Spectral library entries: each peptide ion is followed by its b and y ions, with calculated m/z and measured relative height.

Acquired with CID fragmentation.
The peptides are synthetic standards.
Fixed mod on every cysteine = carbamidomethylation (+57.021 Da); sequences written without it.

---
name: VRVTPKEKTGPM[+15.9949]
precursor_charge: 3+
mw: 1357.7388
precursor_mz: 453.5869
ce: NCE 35
data:
  - mz: 166.053
    intensity: 6
    ann: "y(1)"
  - mz: 256.177
    intensity: 18
    ann: "b(2)"
  - mz: 263.106
    intensity: 24
    ann: "y(2)"
  - mz: 277.176
    intensity: 6
    ann: "b(5) 2+"
  - mz: 320.127
    intensity: 12
    ann: "y(3)"
  - mz: 341.224
    intensity: 18
    ann: "b(6) 2+"
  - mz: 355.245
    intensity: 12
    ann: "b(3)"
  - mz: 405.745
    intensity: 29
    ann: "b(7) 2+"
  - mz: 421.175
    intensity: 24
    ann: "y(4)"
  - mz: 456.293
    intensity: 88
    ann: "b(4)"
  - mz: 469.793
    intensity: 18
    ann: "b(8) 2+"
  - mz: 502.758
    intensity: 18
    ann: "y(9) 2+"
  - mz: 520.317
    intensity: 12
    ann: "b(9) 2+"
  - mz: 549.270
    intensity: 76
    ann: "y(5)"
  - mz: 552.292
    intensity: 6
    ann: "y(10) 2+"
  - mz: 597.354
    intensity: 47
    ann: "b(11) 2+"
  - mz: 678.313
    intensity: 100
    ann: "y(6)"
  - mz: 681.441
    intensity: 24
    ann: "b(6)"
  - mz: 806.408
    intensity: 12
    ann: "y(7)"
  - mz: 810.483
    intensity: 6
    ann: "b(7)"

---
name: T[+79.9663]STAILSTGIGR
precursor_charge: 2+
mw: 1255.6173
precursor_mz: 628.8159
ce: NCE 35
data:
  - mz: 232.140
    intensity: 15
    ann: "y(2)"
  - mz: 269.053
    intensity: 3
    ann: "b(2)"
  - mz: 295.666
    intensity: 1
    ann: "y(6) 2+"
  - mz: 345.224
    intensity: 10
    ann: "y(3)"
  - mz: 352.208
    intensity: 4
    ann: "y(7) 2+"
  - mz: 370.101
    intensity: 7
    ann: "b(3)"
  - mz: 402.246
    intensity: 27
    ann: "y(4)"
  - mz: 441.138
    intensity: 15
    ann: "b(4)"
  - mz: 444.269
    intensity: 1
    ann: "y(9) 2+"
  - mz: 494.793
    intensity: 4
    ann: "y(10) 2+"
  - mz: 503.294
    intensity: 21
    ann: "y(5)"
  - mz: 538.309
    intensity: 2
    ann: "y(11) 2+"
  - mz: 554.222
    intensity: 62
    ann: "b(5)"
  - mz: 590.326
    intensity: 58
    ann: "y(6)"
  - mz: 667.306
    intensity: 17
    ann: "b(6)"
  - mz: 703.410
    intensity: 100
    ann: "y(7)"
  - mz: 754.338
    intensity: 4
    ann: "b(7)"
  - mz: 816.494
    intensity: 24
    ann: "y(8)"
  - mz: 855.386
    intensity: 4
    ann: "b(8)"
  - mz: 887.531
    intensity: 12
    ann: "y(9)"
  - mz: 912.407
    intensity: 2
    ann: "b(9)"
  - mz: 988.579
    intensity: 3
    ann: "y(10)"
  - mz: 1025.491
    intensity: 9
    ann: "b(10)"
  - mz: 1082.513
    intensity: 2
    ann: "b(11)"

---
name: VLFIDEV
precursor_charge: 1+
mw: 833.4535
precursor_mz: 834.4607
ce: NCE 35
data:
  - mz: 360.228
    intensity: 15
    ann: "b(3)"
  - mz: 362.156
    intensity: 3
    ann: "y(3)"
  - mz: 473.312
    intensity: 17
    ann: "b(4)"
  - mz: 475.240
    intensity: 14
    ann: "y(4)"
  - mz: 588.339
    intensity: 35
    ann: "b(5)"
  - mz: 622.308
    intensity: 33
    ann: "y(5)"
  - mz: 717.382
    intensity: 100
    ann: "b(6)"
  - mz: 735.392
    intensity: 3
    ann: "y(6)"

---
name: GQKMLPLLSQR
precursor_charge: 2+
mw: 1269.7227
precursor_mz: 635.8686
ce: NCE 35
data:
  - mz: 186.087
    intensity: 1
    ann: "b(2)"
  - mz: 279.657
    intensity: 2
    ann: "b(5) 2+"
  - mz: 303.178
    intensity: 2
    ann: "y(2)"
  - mz: 314.182
    intensity: 5
    ann: "b(3)"
  - mz: 357.219
    intensity: 1
    ann: "y(6) 2+"
  - mz: 390.210
    intensity: 10
    ann: "y(3)"
  - mz: 441.267
    intensity: 3
    ann: "b(8) 2+"
  - mz: 445.223
    intensity: 22
    ann: "b(4)"
  - mz: 479.281
    intensity: 1
    ann: "y(8) 2+"
  - mz: 503.294
    intensity: 7
    ann: "y(4)"
  - mz: 543.329
    intensity: 47
    ann: "y(9) 2+"
  - mz: 558.307
    intensity: 49
    ann: "b(5)"
  - mz: 607.358
    intensity: 9
    ann: "y(10) 2+"
  - mz: 616.378
    intensity: 4
    ann: "y(5)"
  - mz: 655.360
    intensity: 2
    ann: "b(6)"
  - mz: 713.430
    intensity: 100
    ann: "y(6)"
  - mz: 768.444
    intensity: 3
    ann: "b(7)"
  - mz: 826.515
    intensity: 45
    ann: "y(7)"
  - mz: 881.528
    intensity: 24
    ann: "b(8)"
  - mz: 957.555
    intensity: 46
    ann: "y(8)"
  - mz: 968.560
    intensity: 2
    ann: "b(9)"
  - mz: 1085.650
    intensity: 8
    ann: "y(9)"
  - mz: 1096.618
    intensity: 2
    ann: "b(10)"

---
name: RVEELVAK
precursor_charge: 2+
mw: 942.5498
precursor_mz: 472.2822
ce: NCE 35
data:
  - mz: 147.113
    intensity: 12
    ann: "y(1)"
  - mz: 218.150
    intensity: 34
    ann: "y(2)"
  - mz: 314.177
    intensity: 1
    ann: "b(5) 2+"
  - mz: 317.218
    intensity: 5
    ann: "y(3)"
  - mz: 363.711
    intensity: 2
    ann: "b(6) 2+"
  - mz: 385.219
    intensity: 9
    ann: "b(3)"
  - mz: 399.229
    intensity: 1
    ann: "b(7) 2+"
  - mz: 430.302
    intensity: 22
    ann: "y(4)"
  - mz: 514.262
    intensity: 29
    ann: "b(4)"
  - mz: 559.345
    intensity: 6
    ann: "y(5)"
  - mz: 627.346
    intensity: 39
    ann: "b(5)"
  - mz: 688.388
    intensity: 2
    ann: "y(6)"
  - mz: 726.414
    intensity: 100
    ann: "b(6)"
  - mz: 787.456
    intensity: 4
    ann: "y(7)"
  - mz: 797.452
    intensity: 85
    ann: "b(7)"

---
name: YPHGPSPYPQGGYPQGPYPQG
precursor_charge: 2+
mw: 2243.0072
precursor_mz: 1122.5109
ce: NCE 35
data:
  - mz: 398.182
    intensity: 1
    ann: "b(3)"
  - mz: 464.214
    intensity: 2
    ann: "y(4)"
  - mz: 561.267
    intensity: 7
    ann: "y(5)"
  - mz: 618.288
    intensity: 19
    ann: "y(6)"
  - mz: 639.289
    intensity: 6
    ann: "b(6)"
  - mz: 736.341
    intensity: 1
    ann: "b(7)"
  - mz: 746.347
    intensity: 2
    ann: "y(7)"
  - mz: 813.870
    intensity: 1
    ann: "b(15) 2+"
  - mz: 842.381
    intensity: 2
    ann: "b(16) 2+"
  - mz: 843.400
    intensity: 92
    ann: "y(8)"
  - mz: 890.908
    intensity: 4
    ann: "b(17) 2+"
  - mz: 899.405
    intensity: 32
    ann: "b(8)"
  - mz: 972.439
    intensity: 50
    ann: "b(18) 2+"
  - mz: 996.457
    intensity: 1
    ann: "b(9)"
  - mz: 1006.463
    intensity: 9
    ann: "y(9)"
  - mz: 1020.966
    intensity: 6
    ann: "b(19) 2+"
  - mz: 1040.979
    intensity: 3
    ann: "y(20) 2+"
  - mz: 1063.484
    intensity: 3
    ann: "y(10)"
  - mz: 1084.995
    intensity: 58
    ann: "b(20) 2+"
  - mz: 1181.537
    intensity: 6
    ann: "b(11)"
  - mz: 1238.559
    intensity: 10
    ann: "b(12)"
  - mz: 1345.617
    intensity: 29
    ann: "y(13)"
  - mz: 1401.622
    intensity: 100
    ann: "b(13)"
  - mz: 1498.675
    intensity: 3
    ann: "b(14)"
  - mz: 1605.733
    intensity: 6
    ann: "y(15)"
  - mz: 1626.734
    intensity: 33
    ann: "b(15)"
  - mz: 1683.755
    intensity: 21
    ann: "b(16)"
  - mz: 1846.839
    intensity: 3
    ann: "y(18)"
  - mz: 1943.871
    intensity: 30
    ann: "b(18)"

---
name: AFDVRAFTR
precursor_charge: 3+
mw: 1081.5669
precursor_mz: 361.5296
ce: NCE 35
data:
  - mz: 219.113
    intensity: 17
    ann: "b(2)"
  - mz: 334.140
    intensity: 5
    ann: "b(3)"
  - mz: 375.224
    intensity: 31
    ann: "y(6) 2+"
  - mz: 432.738
    intensity: 2
    ann: "y(7) 2+"
  - mz: 433.208
    intensity: 100
    ann: "b(4)"
  - mz: 506.272
    intensity: 20
    ann: "y(8) 2+"

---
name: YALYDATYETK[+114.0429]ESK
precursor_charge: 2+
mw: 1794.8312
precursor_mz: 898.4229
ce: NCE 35
data:
  - mz: 348.192
    intensity: 23
    ann: "b(3)"
  - mz: 363.187
    intensity: 8
    ann: "y(3)"
  - mz: 499.743
    intensity: 2
    ann: "y(7) 2+"
  - mz: 511.255
    intensity: 8
    ann: "b(4)"
  - mz: 550.267
    intensity: 1
    ann: "y(8) 2+"
  - mz: 585.786
    intensity: 7
    ann: "y(9) 2+"
  - mz: 605.325
    intensity: 26
    ann: "y(4)"
  - mz: 626.282
    intensity: 21
    ann: "b(5)"
  - mz: 643.299
    intensity: 9
    ann: "y(10) 2+"
  - mz: 697.319
    intensity: 13
    ann: "b(6)"
  - mz: 706.373
    intensity: 62
    ann: "y(5)"
  - mz: 717.333
    intensity: 3
    ann: "b(11) 2+"
  - mz: 724.831
    intensity: 55
    ann: "y(11) 2+"
  - mz: 781.373
    intensity: 84
    ann: "y(12) 2+"
  - mz: 798.367
    intensity: 15
    ann: "b(7)"
  - mz: 816.891
    intensity: 18
    ann: "y(13) 2+"
  - mz: 825.370
    intensity: 7
    ann: "b(13) 2+"
  - mz: 835.416
    intensity: 87
    ann: "y(6)"
  - mz: 961.430
    intensity: 11
    ann: "b(8)"
  - mz: 998.479
    intensity: 95
    ann: "y(7)"
  - mz: 1090.473
    intensity: 13
    ann: "b(9)"
  - mz: 1099.527
    intensity: 98
    ann: "y(8)"
  - mz: 1170.564
    intensity: 77
    ann: "y(9)"
  - mz: 1191.520
    intensity: 3
    ann: "b(10)"
  - mz: 1285.591
    intensity: 100
    ann: "y(10)"
  - mz: 1433.658
    intensity: 16
    ann: "b(11)"
  - mz: 1448.654
    intensity: 48
    ann: "y(11)"
  - mz: 1561.738
    intensity: 8
    ann: "y(12)"
  - mz: 1562.701
    intensity: 14
    ann: "b(12)"
  - mz: 1649.733
    intensity: 8
    ann: "b(13)"

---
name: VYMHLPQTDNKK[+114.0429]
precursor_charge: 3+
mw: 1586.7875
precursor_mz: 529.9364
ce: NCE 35
data:
  - mz: 252.150
    intensity: 2
    ann: "y(3) 2+"
  - mz: 261.156
    intensity: 1
    ann: "y(1)"
  - mz: 263.139
    intensity: 22
    ann: "b(2)"
  - mz: 309.664
    intensity: 2
    ann: "y(4) 2+"
  - mz: 322.665
    intensity: 3
    ann: "b(5) 2+"
  - mz: 360.188
    intensity: 12
    ann: "y(5) 2+"
  - mz: 371.191
    intensity: 3
    ann: "b(6) 2+"
  - mz: 389.251
    intensity: 4
    ann: "y(2)"
  - mz: 394.180
    intensity: 1
    ann: "b(3)"
  - mz: 424.217
    intensity: 1
    ann: "y(6) 2+"
  - mz: 435.221
    intensity: 27
    ann: "b(7) 2+"
  - mz: 472.743
    intensity: 33
    ann: "y(7) 2+"
  - mz: 485.744
    intensity: 25
    ann: "b(8) 2+"
  - mz: 503.294
    intensity: 26
    ann: "y(3)"
  - mz: 543.258
    intensity: 4
    ann: "b(9) 2+"
  - mz: 597.815
    intensity: 16
    ann: "y(9) 2+"
  - mz: 600.279
    intensity: 5
    ann: "b(10) 2+"
  - mz: 618.321
    intensity: 26
    ann: "y(4)"
  - mz: 644.323
    intensity: 23
    ann: "b(5)"
  - mz: 663.335
    intensity: 100
    ann: "y(10) 2+"
  - mz: 664.327
    intensity: 71
    ann: "b(11) 2+"
  - mz: 719.368
    intensity: 44
    ann: "y(5)"
  - mz: 741.375
    intensity: 2
    ann: "b(6)"
  - mz: 744.867
    intensity: 41
    ann: "y(11) 2+"
  - mz: 847.427
    intensity: 3
    ann: "y(6)"
  - mz: 869.434
    intensity: 6
    ann: "b(7)"
  - mz: 944.480
    intensity: 7
    ann: "y(7)"
  - mz: 1057.564
    intensity: 2
    ann: "y(8)"

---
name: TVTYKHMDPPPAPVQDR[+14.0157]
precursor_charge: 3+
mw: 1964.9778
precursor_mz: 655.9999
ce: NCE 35
data:
  - mz: 201.123
    intensity: 1
    ann: "b(2)"
  - mz: 314.674
    intensity: 2
    ann: "y(5) 2+"
  - mz: 398.719
    intensity: 3
    ann: "y(7) 2+"
  - mz: 432.220
    intensity: 1
    ann: "y(3)"
  - mz: 447.246
    intensity: 10
    ann: "y(8) 2+"
  - mz: 488.731
    intensity: 19
    ann: "b(8) 2+"
  - mz: 495.772
    intensity: 100
    ann: "y(9) 2+"
  - mz: 537.258
    intensity: 2
    ann: "b(9) 2+"
  - mz: 553.285
    intensity: 2
    ann: "y(10) 2+"
  - mz: 585.784
    intensity: 4
    ann: "b(10) 2+"
  - mz: 618.806
    intensity: 1
    ann: "y(11) 2+"
  - mz: 628.341
    intensity: 10
    ann: "y(5)"
  - mz: 634.311
    intensity: 6
    ann: "b(11) 2+"
  - mz: 669.829
    intensity: 3
    ann: "b(12) 2+"
  - mz: 687.335
    intensity: 2
    ann: "y(12) 2+"
  - mz: 699.378
    intensity: 1
    ann: "y(6)"
  - mz: 751.383
    intensity: 2
    ann: "y(13) 2+"
  - mz: 796.431
    intensity: 11
    ann: "y(7)"
  - mz: 832.914
    intensity: 1
    ann: "y(14) 2+"
  - mz: 883.438
    intensity: 14
    ann: "y(15) 2+"
  - mz: 889.433
    intensity: 2
    ann: "b(16) 2+"
  - mz: 893.484
    intensity: 4
    ann: "y(8)"
  - mz: 976.456
    intensity: 32
    ann: "b(8)"
  - mz: 990.537
    intensity: 15
    ann: "y(9)"
  - mz: 1073.508
    intensity: 2
    ann: "b(9)"

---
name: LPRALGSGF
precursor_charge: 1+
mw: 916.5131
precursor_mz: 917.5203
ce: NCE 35
data:
  - mz: 367.245
    intensity: 15
    ann: "b(3)"
  - mz: 438.282
    intensity: 6
    ann: "b(4)"
  - mz: 480.245
    intensity: 3
    ann: "y(5)"
  - mz: 551.366
    intensity: 10
    ann: "b(5)"
  - mz: 608.388
    intensity: 5
    ann: "b(6)"
  - mz: 695.420
    intensity: 3
    ann: "b(7)"
  - mz: 707.383
    intensity: 100
    ann: "y(7)"
  - mz: 752.441
    intensity: 30
    ann: "b(8)"
  - mz: 804.436
    intensity: 13
    ann: "y(8)"

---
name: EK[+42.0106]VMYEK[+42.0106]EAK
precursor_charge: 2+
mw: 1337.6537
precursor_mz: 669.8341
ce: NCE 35
data:
  - mz: 218.150
    intensity: 4
    ann: "y(2)"
  - mz: 300.155
    intensity: 10
    ann: "b(2)"
  - mz: 347.193
    intensity: 9
    ann: "y(3)"
  - mz: 399.224
    intensity: 14
    ann: "b(3)"
  - mz: 405.206
    intensity: 1
    ann: "y(6) 2+"
  - mz: 470.726
    intensity: 2
    ann: "y(7) 2+"
  - mz: 517.298
    intensity: 31
    ann: "y(4)"
  - mz: 520.260
    intensity: 6
    ann: "y(8) 2+"
  - mz: 530.264
    intensity: 4
    ann: "b(4)"
  - mz: 561.263
    intensity: 3
    ann: "b(8) 2+"
  - mz: 596.781
    intensity: 2
    ann: "b(9) 2+"
  - mz: 605.313
    intensity: 7
    ann: "y(9) 2+"
  - mz: 646.341
    intensity: 66
    ann: "y(5)"
  - mz: 693.328
    intensity: 4
    ann: "b(5)"
  - mz: 809.404
    intensity: 85
    ann: "y(6)"
  - mz: 822.370
    intensity: 4
    ann: "b(6)"
  - mz: 940.444
    intensity: 100
    ann: "y(7)"
  - mz: 992.476
    intensity: 4
    ann: "b(7)"
  - mz: 1039.513
    intensity: 60
    ann: "y(8)"
  - mz: 1121.518
    intensity: 5
    ann: "b(8)"
  - mz: 1192.555
    intensity: 6
    ann: "b(9)"

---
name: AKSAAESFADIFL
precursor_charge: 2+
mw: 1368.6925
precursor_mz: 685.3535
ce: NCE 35
data:
  - mz: 279.170
    intensity: 36
    ann: "y(2)"
  - mz: 358.208
    intensity: 2
    ann: "b(4)"
  - mz: 392.254
    intensity: 3
    ann: "y(3)"
  - mz: 429.246
    intensity: 7
    ann: "b(5)"
  - mz: 489.730
    intensity: 3
    ann: "b(10) 2+"
  - mz: 507.281
    intensity: 3
    ann: "y(4)"
  - mz: 546.272
    intensity: 14
    ann: "b(11) 2+"
  - mz: 558.288
    intensity: 17
    ann: "b(6)"
  - mz: 578.318
    intensity: 5
    ann: "y(5)"
  - mz: 619.806
    intensity: 60
    ann: "b(12) 2+"
  - mz: 645.320
    intensity: 9
    ann: "b(7)"
  - mz: 649.835
    intensity: 2
    ann: "y(12) 2+"
  - mz: 725.387
    intensity: 5
    ann: "y(6)"
  - mz: 792.389
    intensity: 12
    ann: "b(8)"
  - mz: 812.419
    intensity: 10
    ann: "y(7)"
  - mz: 863.426
    intensity: 10
    ann: "b(9)"
  - mz: 941.461
    intensity: 4
    ann: "y(8)"
  - mz: 978.453
    intensity: 12
    ann: "b(10)"
  - mz: 1012.499
    intensity: 3
    ann: "y(9)"
  - mz: 1091.537
    intensity: 100
    ann: "b(11)"
  - mz: 1170.568
    intensity: 3
    ann: "y(11)"
  - mz: 1238.605
    intensity: 5
    ann: "b(12)"